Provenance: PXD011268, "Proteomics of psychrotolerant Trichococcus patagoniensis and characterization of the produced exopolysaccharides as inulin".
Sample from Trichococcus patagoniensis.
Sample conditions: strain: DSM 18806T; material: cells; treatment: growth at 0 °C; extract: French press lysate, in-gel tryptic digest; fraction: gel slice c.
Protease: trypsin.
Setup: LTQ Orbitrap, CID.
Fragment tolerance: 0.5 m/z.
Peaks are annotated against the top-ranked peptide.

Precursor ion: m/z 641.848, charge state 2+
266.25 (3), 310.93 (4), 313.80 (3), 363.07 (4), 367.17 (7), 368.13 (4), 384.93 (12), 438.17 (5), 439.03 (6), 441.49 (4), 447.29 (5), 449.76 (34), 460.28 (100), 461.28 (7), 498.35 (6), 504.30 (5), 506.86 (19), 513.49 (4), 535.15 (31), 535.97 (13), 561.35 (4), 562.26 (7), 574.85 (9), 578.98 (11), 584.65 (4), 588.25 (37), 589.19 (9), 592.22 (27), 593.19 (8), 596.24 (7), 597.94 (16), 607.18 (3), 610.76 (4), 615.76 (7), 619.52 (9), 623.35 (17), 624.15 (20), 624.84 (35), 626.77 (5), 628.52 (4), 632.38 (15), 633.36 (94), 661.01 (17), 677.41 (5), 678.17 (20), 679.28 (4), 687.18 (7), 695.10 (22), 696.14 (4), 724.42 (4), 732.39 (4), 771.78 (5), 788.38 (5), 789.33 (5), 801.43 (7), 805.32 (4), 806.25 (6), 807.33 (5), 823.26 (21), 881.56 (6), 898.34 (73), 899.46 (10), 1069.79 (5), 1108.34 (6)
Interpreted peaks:
* 363.07 = y3 +STR
* 460.28 = y4 +P
* 588.25 = y5 +K
* 687.18 = y6 +V
* 801.43 = y7 +N
* 898.34 = y8 +P
* 449.76 = y8++
* 506.86 = y9++ +N
* 535.15 = y10++ +G
* 592.22 = y11++ +N
* 384.93 = b4
* 596.24 = b6 +PN
* 695.10 = b7 +V
* 823.26 = b8 +K
* 1108.34 = b11 +PST
* 367.17 = b4-H2O
* 578.98 = b6-NH3
* 678.17 = b7-NH3
* 805.32 = b8-H2O
* 806.25 = b8-NH3
* 461.28 = y4 iso1
* 589.19 = y5 iso1
* 679.28 = b7-NH3 iso1
* 696.14 = b7 iso1
* 899.46 = y8 iso1
Peptide: VNGNPNVKPSTR [high, 99%]
Monoisotopic mass: 1281.6789 Da
Protein: Catabolite control protein A (C8U37_109115, A0A2T5IKK2)
Protein positions: 26-37
Observed mass: 1281.681 Da